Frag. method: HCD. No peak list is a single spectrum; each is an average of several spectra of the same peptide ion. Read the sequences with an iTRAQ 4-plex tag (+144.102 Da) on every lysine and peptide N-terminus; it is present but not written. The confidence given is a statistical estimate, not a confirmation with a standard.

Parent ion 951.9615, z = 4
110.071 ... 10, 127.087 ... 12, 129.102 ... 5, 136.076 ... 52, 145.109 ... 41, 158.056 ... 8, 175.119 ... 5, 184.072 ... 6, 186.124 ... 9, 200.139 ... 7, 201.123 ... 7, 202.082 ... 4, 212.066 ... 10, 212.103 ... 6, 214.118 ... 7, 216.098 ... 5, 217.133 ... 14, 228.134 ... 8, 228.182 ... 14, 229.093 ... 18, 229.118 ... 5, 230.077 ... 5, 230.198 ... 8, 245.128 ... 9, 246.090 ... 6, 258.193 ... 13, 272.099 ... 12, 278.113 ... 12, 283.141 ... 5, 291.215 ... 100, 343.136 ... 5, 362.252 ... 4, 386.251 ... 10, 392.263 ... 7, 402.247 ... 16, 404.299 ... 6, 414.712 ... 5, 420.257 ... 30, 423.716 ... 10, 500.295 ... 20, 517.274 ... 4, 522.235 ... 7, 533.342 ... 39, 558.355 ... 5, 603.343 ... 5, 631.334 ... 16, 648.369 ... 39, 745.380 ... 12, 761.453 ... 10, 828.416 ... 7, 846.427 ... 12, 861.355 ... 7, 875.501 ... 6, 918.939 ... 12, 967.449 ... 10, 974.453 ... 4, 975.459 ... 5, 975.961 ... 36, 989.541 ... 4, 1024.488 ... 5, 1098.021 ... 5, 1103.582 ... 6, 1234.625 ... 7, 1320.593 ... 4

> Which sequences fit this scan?
IQNMNTMIDDKEDNPFYNVMNNNIDLEK, confident

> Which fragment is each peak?
136.076 Y immonium, 145.109 whole tag, 186.124 internal-NV-CO, 200.139 internal-NI-CO, 201.123 internal-ID-CO, 202.082 internal-DN-CO, 212.103 internal-NP, 214.118 internal-NV, 216.098 internal-NT, 217.133 internal-MI-CO, 228.134 internal-NI, 229.093 internal-NN, 229.118 internal-ID, 230.077 internal-DN, 230.198 a1, 245.128 internal-MI, 246.090 internal-NM, 258.193 b1, 278.113 internal-YN, 291.215 y1, 343.136 internal-NNN, 386.251 b2, 402.247 y2-H2O, 420.257 y2, 500.295 b3, 517.274 internal-DKE, 522.235 internal-NPFY, 533.342 y3, 603.343 a4, 631.334 b4, 648.369 y4, 745.380 b5, 761.453 y5, 828.416 b6-H2O, 846.427 b6, 875.501 y6, 918.939 b13++, 967.449 b14-NH3++, 975.961 b14++, 989.541 y7, 1024.488 b15++, 1098.021 b16++, 1103.582 y8, 1234.625 y9

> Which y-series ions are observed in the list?
y1, y2, y3, y4, y5, y6, y7, y8 and y9.

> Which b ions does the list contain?
b1, b2, b3, b4, b5, b6, b13, b14, b15 and b16.

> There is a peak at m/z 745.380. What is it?
That's b5 at m/z 745.380, in other words the first 5 residues (IQNMN), charge 1+.